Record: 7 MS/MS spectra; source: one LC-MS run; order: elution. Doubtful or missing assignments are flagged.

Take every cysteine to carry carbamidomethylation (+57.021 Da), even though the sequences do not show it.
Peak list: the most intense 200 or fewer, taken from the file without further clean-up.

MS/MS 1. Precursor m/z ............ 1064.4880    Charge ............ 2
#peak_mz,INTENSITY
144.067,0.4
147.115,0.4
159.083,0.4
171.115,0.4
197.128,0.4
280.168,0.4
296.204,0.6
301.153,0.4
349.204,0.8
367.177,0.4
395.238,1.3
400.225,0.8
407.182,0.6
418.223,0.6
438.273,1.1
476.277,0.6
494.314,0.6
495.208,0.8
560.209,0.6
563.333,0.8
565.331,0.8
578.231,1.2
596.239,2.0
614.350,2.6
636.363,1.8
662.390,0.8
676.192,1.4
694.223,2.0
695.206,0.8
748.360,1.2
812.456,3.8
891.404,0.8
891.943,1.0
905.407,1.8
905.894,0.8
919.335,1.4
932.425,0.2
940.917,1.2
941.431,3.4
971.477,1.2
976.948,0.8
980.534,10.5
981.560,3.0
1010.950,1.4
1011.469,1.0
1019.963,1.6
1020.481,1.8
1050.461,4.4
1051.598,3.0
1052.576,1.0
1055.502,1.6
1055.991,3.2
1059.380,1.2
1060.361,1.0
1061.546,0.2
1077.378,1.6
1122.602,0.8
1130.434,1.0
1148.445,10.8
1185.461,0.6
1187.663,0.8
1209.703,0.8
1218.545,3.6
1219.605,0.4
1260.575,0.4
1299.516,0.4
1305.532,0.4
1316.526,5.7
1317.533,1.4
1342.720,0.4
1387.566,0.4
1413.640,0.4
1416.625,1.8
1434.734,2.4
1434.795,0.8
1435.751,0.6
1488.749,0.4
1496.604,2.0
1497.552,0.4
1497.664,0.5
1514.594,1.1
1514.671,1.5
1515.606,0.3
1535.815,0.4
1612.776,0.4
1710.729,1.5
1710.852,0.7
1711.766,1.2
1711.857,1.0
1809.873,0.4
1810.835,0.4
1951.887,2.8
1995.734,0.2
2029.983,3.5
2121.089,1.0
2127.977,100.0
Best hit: NSSHST(+79.97)PQSAAPAPTPVVAASA (long shot) / NSS(+79.97)HSTPQSAAPAPTPVVAASA (long shot) / NS(+79.97)SHSTPQSAAPAPTPVVAASA (long shot) / NSSHS(+79.97)TPQSAAPAPTPVVAASA (long shot)
Precursor neutral mass: 2126.961 Da
Peaks accounted for (first sequence): 418.223 = y5 | 614.350 = y7 | 812.456 = y9 | 980.534 = y11 | 1051.598 = y12 | 1122.602 = y13 | 1434.734 = y16 | 694.223 = b6 | 919.335 = b8 | 1077.378 = b10 | 1148.445 = b11 | 1316.526 = b13 | 1710.729 = b17 | 905.407 = b18++ | 940.917 = b19++ | 1951.887 = b20 | 1019.963 = b21++ | 301.153 = y4-H2O | 400.225 = y5-H2O | 596.239 = b6-H3PO4 | 1059.380 = b10-H2O | 1060.361 = b10-NH3 | 1050.461 = b11-H3PO4 | 1130.434 = b11-H2O | 1218.545 = b13-H3PO4 | 1299.516 = b13-NH3 | 1416.625 = b15-H3PO4 | 1496.604 = b15-H2O | 1612.776 = b17-H3PO4 | 1711.857 = b18-H3PO4 | 891.943 = b19-H3PO4++ | 932.425 = b19-NH3++ | 1010.950 = b21-H2O++ | 1011.469 = b21-NH3++ | 1055.502 = precursor-H2O++ | 1055.991 = precursor-NH3++ | 2127.977 = precursor | 438.273 = PVVAA internal | 565.331 = PTPVVA internal | 1317.533 = b13 M+1

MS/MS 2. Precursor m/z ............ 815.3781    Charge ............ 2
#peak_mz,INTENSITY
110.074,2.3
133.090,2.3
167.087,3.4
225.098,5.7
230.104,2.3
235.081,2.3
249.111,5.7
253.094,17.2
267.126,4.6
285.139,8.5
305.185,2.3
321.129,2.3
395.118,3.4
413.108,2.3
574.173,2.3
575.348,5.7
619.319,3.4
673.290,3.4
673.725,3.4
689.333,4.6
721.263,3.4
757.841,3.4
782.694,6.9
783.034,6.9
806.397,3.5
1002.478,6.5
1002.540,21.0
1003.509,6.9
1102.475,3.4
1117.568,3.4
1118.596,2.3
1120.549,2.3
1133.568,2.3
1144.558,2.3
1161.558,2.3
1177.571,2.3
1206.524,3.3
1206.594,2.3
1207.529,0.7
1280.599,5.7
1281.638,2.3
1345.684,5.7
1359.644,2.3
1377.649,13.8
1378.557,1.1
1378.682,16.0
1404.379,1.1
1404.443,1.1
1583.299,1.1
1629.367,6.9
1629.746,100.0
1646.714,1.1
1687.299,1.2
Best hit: DHPYDPSQDSILSR (very likely)
PTMs: none
Precursor neutral mass: 1628.742 Da
Peaks accounted for: 575.348 = y5 | 1002.540 = y9 | 1117.568 = y10 | 1280.599 = y11 | 1377.649 = y12 | 689.333 = y12++ | 253.094 = b2 | 1359.644 = y12-H2O | 235.081 = b2-H2O | 225.098 = a2 | 1629.746 = precursor | 110.074 = Imm-H

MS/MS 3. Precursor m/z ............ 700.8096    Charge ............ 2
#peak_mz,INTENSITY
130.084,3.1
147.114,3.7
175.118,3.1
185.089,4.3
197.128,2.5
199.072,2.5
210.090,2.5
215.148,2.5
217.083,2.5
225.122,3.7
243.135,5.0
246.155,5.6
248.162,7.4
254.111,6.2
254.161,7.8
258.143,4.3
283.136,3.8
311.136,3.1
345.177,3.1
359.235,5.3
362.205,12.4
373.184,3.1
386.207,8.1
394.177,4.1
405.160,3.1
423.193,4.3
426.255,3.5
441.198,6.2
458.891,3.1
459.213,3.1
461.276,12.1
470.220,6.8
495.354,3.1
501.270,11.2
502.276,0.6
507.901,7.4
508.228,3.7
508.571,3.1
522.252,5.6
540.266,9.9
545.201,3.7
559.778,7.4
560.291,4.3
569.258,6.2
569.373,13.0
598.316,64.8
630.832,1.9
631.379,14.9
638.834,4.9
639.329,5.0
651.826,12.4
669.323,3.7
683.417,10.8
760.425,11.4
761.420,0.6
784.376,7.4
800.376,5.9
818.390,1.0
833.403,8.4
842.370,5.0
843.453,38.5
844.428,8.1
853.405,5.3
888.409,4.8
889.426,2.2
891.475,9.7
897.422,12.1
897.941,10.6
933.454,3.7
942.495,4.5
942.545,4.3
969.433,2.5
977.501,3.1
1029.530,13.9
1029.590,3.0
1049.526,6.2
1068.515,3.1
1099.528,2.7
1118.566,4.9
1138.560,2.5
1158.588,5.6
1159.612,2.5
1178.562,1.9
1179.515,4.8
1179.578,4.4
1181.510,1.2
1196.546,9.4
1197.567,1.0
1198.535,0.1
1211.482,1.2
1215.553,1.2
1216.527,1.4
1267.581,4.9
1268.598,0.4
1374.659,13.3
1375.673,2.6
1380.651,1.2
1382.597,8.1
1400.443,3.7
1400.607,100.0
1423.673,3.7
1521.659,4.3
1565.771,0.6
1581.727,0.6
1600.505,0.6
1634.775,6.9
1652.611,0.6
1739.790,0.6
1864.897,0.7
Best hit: SPS(+79.97)GTMEGIVNTK (very likely)
PTMs: phosphorylation on S3
Precursor neutral mass: 1399.605 Da
Peaks accounted for: 147.114 = y1 | 248.162 = y2 | 362.205 = y3 | 461.276 = y4 | 631.379 = y6 | 760.425 = y7 | 891.475 = y8 | 1049.526 = y10 | 1216.527 = y11 | 185.089 = b2 | 130.084 = y1-NH3 | 345.177 = y3-NH3 | 1118.566 = y11-H3PO4 | 1198.535 = y11-H2O | 559.778 = y11-H3PO4++ | 254.111 = b3-H3PO4 | 311.136 = b4-H3PO4 | 842.370 = b9-H3PO4 | 651.826 = precursor-H3PO4++

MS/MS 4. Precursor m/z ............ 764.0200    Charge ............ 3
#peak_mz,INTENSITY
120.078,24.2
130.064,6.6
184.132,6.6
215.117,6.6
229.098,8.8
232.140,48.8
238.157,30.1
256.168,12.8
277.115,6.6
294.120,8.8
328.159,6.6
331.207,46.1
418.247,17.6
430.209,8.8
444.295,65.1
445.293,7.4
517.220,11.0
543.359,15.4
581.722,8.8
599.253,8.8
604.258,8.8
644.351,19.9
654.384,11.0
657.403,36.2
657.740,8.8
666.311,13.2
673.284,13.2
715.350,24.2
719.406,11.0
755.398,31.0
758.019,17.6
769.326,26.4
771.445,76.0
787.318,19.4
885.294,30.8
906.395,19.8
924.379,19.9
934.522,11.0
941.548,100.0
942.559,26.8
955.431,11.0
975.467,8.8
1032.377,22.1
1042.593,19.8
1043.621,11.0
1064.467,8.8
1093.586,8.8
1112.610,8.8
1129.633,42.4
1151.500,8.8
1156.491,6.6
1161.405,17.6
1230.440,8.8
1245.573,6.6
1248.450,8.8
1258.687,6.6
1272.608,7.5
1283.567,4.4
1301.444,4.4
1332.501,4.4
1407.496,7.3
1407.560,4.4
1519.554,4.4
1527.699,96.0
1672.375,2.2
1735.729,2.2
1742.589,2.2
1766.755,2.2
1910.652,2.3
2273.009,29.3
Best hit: RGESSSS(+79.97)GGFESTGLNNVIVGR (likely) / RGESS(+79.97)SSGGFESTGLNNVIVGR (long shot) / RGESSS(+79.97)SGGFESTGLNNVIVGR (long shot)
Precursor neutral mass: 2289.038 Da
Peaks accounted for (first sequence): 232.140 = y2 | 331.207 = y3 | 444.295 = y4 | 543.359 = y5 | 657.403 = y6 | 771.445 = y7 | 941.548 = y9 | 1042.593 = y10 | 1129.633 = y11 | 1258.687 = y12 | 430.209 = b4 | 604.258 = b6 | 885.294 = b9 | 1032.377 = b10 | 1161.405 = b11 | 1248.450 = b12 | 215.117 = y2-NH3 | 1112.610 = y11-NH3 | 294.120 = b6-NH3++ | 673.284 = b7-H3PO4 | 787.318 = b9-H3PO4 | 1230.440 = b12-H2O | 758.019 = precursor-H2O+++ | 277.115 = FE internal | 328.159 = NNV internal | 120.078 = Imm-F | 942.559 = y9 M+1

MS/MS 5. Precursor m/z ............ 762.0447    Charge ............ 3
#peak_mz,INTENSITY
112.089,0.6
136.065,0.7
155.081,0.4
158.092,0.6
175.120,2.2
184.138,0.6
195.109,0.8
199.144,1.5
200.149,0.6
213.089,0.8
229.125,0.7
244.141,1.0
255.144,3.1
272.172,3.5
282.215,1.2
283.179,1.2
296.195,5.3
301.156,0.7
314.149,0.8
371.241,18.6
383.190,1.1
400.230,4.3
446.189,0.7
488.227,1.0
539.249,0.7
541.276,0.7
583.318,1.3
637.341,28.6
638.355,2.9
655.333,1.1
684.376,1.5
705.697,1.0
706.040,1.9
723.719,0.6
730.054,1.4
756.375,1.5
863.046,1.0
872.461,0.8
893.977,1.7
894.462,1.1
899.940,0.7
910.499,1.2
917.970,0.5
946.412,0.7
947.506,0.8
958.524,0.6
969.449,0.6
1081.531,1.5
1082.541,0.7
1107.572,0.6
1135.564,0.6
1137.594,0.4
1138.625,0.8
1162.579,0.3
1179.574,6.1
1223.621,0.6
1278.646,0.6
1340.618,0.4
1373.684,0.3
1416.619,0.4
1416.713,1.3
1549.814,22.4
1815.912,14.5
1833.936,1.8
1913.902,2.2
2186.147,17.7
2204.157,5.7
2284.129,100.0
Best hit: VGSRPGT(+79.97)PGGVSSRPQTPDVPR (likely)
Precursor neutral mass: 2283.112 Da
Peaks accounted for: 175.120 = y1 | 272.172 = y2 | 371.241 = y3 | 583.318 = y5 | 684.376 = y6 | 1549.814 = y15 | 400.230 = b4 | 946.412 = b10 | 899.940 = b18++ | 1913.902 = b19 | 158.092 = y1-NH3 | 255.144 = y2-NH3 | 893.977 = y18-H3PO4++ | 637.341 = b7-H3PO4 | 947.506 = b11-H3PO4 | 1815.912 = b19-H3PO4 | 756.375 = precursor-NH3+++ | 2284.129 = precursor | 155.081 = PG internal | 213.089 = PD internal | 244.141 = SR internal | 539.249 = PQTPD internal

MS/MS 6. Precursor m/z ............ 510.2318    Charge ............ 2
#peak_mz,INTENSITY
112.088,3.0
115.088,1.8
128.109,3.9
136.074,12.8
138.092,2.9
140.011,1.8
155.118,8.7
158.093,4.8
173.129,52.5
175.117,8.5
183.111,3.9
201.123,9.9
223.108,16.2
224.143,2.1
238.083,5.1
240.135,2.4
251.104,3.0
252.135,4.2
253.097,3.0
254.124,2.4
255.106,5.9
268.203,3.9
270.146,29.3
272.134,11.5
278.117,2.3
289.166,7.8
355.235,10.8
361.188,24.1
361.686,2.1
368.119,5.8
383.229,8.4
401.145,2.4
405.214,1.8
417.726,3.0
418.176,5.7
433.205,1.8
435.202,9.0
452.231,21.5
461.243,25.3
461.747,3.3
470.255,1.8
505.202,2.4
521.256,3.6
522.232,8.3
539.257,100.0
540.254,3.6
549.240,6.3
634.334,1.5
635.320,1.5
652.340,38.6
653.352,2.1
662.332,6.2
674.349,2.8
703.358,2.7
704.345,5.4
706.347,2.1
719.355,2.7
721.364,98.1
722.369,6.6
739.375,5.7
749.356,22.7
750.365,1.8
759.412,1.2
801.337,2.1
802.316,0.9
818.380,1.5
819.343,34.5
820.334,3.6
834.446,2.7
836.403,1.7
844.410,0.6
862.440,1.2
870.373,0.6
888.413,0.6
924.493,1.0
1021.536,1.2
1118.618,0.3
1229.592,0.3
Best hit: SLS(+79.97)ISYNR (near certain)
PTMs: phosphorylation on S3
Precursor neutral mass: 1018.449 Da
Peaks accounted for: 175.117 = y1 | 289.166 = y2 | 452.231 = y3 | 539.257 = y4 | 652.340 = y5 | 819.343 = y6 | 201.123 = b2 | 368.119 = b3 | 158.093 = y1-NH3 | 272.134 = y2-NH3 | 435.202 = y3-NH3 | 521.256 = y4-H2O | 522.232 = y4-NH3 | 634.334 = y5-H2O | 635.320 = y5-NH3 | 721.364 = y6-H3PO4 | 801.337 = y6-H2O | 802.316 = y6-NH3 | 361.188 = y6-H3PO4++ | 834.446 = y7-H3PO4 | 417.726 = y7-H3PO4++ | 183.111 = b2-H2O | 270.146 = b3-H3PO4 | 383.229 = b4-H3PO4 | 470.255 = b5-H3PO4 | 173.129 = a2 | 461.243 = precursor-H3PO4++ | 223.108 = SY-CO internal | 251.104 = SY internal | 112.088 = Imm-R-NH3 | 136.074 = Imm-Y | 361.686 = y6-H3PO4++ M+1 | 461.747 = precursor-H3PO4++ M+1 | 722.369 = y6-H3PO4 M+1

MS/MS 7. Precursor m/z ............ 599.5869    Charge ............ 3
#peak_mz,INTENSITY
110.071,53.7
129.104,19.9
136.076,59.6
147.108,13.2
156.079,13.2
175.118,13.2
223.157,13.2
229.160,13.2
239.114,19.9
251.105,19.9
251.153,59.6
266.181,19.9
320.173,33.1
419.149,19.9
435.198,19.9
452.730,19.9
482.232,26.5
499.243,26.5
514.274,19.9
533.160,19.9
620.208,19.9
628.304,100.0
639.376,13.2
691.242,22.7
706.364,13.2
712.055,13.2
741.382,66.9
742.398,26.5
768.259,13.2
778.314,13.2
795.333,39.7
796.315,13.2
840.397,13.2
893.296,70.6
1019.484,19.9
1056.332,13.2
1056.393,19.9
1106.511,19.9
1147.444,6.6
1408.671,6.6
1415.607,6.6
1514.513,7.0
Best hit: HLS(+79.97)DSASDYLENTHK (very likely) / HLSDS(+79.97)ASDYLENTHK (long shot)
PTMs: phosphorylation on S3
Precursor neutral mass: 1795.739 Da
Peaks accounted for (first sequence): 628.304 = y5 | 741.382 = y6 | 452.730 = y7++ | 1019.484 = y8 | 1106.511 = y9 | 251.153 = b2 | 620.208 = b5 | 691.242 = b6 | 893.296 = b8 | 129.104 = y1-H2O | 482.232 = y4-NH3 | 320.173 = b3-H3PO4 | 435.198 = b4-H3PO4 | 795.333 = b8-H3PO4 | 1415.607 = b13-H3PO4 | 223.157 = a2 | 239.114 = TH internal | 110.071 = Imm-H | 136.076 = Imm-Y

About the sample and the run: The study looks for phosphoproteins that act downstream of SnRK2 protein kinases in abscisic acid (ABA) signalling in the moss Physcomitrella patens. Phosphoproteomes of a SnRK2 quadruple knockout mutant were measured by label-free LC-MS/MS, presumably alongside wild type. Sample details: organism: Physcomitrella patens. Protein digestion was performed with trypsin. The instrument was TripleTOF 5600.